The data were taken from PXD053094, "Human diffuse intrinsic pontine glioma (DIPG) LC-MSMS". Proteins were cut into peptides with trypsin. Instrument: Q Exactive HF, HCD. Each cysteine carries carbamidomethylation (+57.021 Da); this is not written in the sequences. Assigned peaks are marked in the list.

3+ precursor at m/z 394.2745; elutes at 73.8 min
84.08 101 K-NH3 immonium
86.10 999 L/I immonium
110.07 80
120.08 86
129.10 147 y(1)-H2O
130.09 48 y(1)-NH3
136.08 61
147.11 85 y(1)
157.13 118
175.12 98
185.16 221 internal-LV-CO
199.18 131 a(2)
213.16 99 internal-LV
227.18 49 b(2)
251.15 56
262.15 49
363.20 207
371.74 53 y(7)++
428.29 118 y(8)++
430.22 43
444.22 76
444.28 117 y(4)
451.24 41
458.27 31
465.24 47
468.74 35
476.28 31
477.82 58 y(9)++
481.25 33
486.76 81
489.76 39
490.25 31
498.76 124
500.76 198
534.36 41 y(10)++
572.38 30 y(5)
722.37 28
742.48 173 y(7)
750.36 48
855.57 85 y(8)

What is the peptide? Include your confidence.
ILVIGLKPSLK
How sure: high

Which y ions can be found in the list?
y1, y4, y5, y7, y8, y9 and y10.

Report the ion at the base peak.
m/z: 86.10 | Ion: L/I immonium | Description: the immonium ion of leucine or isoleucine

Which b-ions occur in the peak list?
b2.